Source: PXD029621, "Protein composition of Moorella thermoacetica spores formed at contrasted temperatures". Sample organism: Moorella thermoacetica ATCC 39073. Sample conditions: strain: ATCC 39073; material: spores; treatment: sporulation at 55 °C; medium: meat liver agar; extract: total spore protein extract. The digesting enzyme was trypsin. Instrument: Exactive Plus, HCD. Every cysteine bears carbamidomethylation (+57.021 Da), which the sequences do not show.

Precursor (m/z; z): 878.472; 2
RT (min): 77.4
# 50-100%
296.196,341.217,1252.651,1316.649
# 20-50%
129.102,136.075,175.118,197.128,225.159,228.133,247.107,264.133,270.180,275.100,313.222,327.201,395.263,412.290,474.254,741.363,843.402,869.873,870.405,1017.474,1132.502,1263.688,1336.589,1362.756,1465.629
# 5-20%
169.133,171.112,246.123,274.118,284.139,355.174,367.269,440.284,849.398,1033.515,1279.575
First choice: LGVAVPWAILM[+15.9949]DPTEK
Chance of being right: 90%
Elemental formula: C81H130N18O23S | Calculated mass: 1754.9277 Da | Intensity explained: 45% | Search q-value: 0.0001 | Observed mass: 1754.929 Da | Residues whose order the peaks leave open: L1-G2, P6-W7, A8-I9, L10-D12, P13-K16
Fragment ions: [(1316.649, "y11"), (341.217, "b4"), (1252.651, "y11-CH4SO"), (270.180, "b3"), (228.133, "internal-GVA"), (412.290, "a5"), (474.254, "y4"), (327.201, "internal-GVAV"), (313.222, "a4"), (129.102, "y1-H2O"), (171.112, "b2"), (355.174, "internal-PWA"), (849.398, "y7"), (1033.515, "y9"), (440.284, "b5")]
Probable second peptide in the scan: QYEGFDFEGFFQSR, 2+, precursor 878.89. Ions: y1 175.118, y6 741.363, y7 870.405, y8 1017.474, y9 1132.502, y10 1279.575, y11 1336.589, y12 1465.629